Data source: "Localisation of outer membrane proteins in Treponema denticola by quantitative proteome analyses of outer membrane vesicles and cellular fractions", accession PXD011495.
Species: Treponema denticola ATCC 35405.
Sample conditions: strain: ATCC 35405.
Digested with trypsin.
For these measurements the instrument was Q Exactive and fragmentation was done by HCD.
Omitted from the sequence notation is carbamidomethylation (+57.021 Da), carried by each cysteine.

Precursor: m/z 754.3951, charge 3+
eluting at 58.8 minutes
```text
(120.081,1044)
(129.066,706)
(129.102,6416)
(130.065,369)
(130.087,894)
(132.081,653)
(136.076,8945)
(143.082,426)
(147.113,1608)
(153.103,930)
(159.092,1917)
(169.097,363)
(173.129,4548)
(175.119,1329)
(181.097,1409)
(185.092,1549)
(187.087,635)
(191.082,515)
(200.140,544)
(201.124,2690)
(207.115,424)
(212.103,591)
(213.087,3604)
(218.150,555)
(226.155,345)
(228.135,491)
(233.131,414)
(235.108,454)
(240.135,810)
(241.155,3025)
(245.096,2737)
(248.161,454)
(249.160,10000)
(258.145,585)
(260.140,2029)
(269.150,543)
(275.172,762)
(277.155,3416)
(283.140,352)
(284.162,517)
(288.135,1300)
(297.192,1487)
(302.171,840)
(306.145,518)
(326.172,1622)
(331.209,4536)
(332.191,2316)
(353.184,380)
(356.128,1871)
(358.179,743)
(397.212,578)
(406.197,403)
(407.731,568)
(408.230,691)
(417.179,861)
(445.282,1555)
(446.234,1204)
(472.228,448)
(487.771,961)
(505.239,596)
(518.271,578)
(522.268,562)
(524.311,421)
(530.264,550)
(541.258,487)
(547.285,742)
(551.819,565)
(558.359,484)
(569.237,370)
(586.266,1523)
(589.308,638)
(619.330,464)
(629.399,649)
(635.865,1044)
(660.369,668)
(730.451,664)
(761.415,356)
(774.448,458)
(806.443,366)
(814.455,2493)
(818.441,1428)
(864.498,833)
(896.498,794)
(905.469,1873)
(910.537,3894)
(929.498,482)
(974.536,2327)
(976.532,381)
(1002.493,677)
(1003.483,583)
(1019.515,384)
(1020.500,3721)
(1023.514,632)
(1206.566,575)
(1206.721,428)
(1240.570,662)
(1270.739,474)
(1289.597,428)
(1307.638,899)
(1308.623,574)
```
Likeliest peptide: YLEPM(ox)LNNPAKPM(ox)TAIIGGAK (confidence 99%)
Mods: oxidation on M5 and oxidation on M13 | Formula: C100H165N25O30S2 | Theoretical neutral mass: 2260.1596 Da | Mass error: +1.7 ppm | Matched intensity: 46% | Protein match: Phosphoglycerate kinase (pgk, P62421) | Position in protein: 200-220 | Precursor neutral mass: 2260.163 Da
Matched peaks: 129.102 = y1-H2O, 130.087 = y1-NH3, 136.076 = immonium Y, 147.113 = y1, 200.140 = y2-H2O, 201.124 = y2-NH3, 218.150 = y2, 228.135 = internal-IGG, 249.160 = a2, 258.145 = y3-NH3, 275.172 = y3, 277.155 = b2, 283.140 = internal-NPA, 297.192 = internal-PAK, 332.191 = y4, 358.179 = internal-PM(ox)L, 406.197 = b3, 417.179 = internal-PM(ox)TA, 445.282 = y5, 487.771 = y10^2, 530.264 = internal-PM(ox)TAI, 551.819 = y11^2, 558.359 = y6, 586.266 = internal-PM(ox)LNN, 619.330 = y18^3, 629.399 = y7, 635.865 = y13^2, 730.451 = y8, 774.448 = y16-CH4SO^2, 806.443 = y16^2, 910.537 = y10-CH4SO, 974.536 = y10, 1206.721 = y13-CH4SO